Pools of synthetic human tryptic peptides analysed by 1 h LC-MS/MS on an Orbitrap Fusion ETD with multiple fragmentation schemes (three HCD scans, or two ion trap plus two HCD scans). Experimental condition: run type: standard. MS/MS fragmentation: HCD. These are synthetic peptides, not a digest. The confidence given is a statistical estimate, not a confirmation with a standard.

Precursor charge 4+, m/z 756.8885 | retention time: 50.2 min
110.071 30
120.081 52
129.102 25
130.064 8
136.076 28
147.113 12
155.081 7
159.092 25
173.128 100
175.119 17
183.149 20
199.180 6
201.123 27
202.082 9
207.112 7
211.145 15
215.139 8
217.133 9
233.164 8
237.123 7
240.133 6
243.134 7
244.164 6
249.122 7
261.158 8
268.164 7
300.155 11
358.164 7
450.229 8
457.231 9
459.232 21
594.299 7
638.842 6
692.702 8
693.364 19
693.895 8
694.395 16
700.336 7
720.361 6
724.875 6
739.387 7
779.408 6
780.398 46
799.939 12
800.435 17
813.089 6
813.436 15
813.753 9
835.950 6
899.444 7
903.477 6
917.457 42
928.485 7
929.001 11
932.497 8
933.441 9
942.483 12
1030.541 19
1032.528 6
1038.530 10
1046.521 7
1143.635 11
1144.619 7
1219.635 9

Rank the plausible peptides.
SISNWTFIPDRNSSYILLHSVNSFAR
Conf.: 99%
Alternatives: nothing close

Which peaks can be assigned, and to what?
y1 (175.119), y5 (594.299), y6 (693.364), y7 (780.398), y8 (917.457), y8++ (459.232), y9 (1030.541), y10 (1143.635), y16++ (932.497), y18++ (1038.530), y20+++ (779.408), y21+++ (813.089), b2 (201.123), b9 (1046.521), y8-H2O (899.444), y8-H2O++ (450.229), a2 (173.128), int(IP-CO) (183.149), int(SN) (202.082), int(IP) (211.145), int(FI-CO) (233.164), int(TF) (249.122), int(FI) (261.158), imm(H) (110.071), imm(F) (120.081), imm(Y) (136.076), imm(W) (159.092)

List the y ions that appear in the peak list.
y1, y5, y6, y7, y8, y9, y10, y16, y18, y20 and y21.

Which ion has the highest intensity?
m/z: 173.128 | Ion: a2 | Description: the first 2 residues (SI), charge 1+, minus CO

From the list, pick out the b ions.
b2 and b9.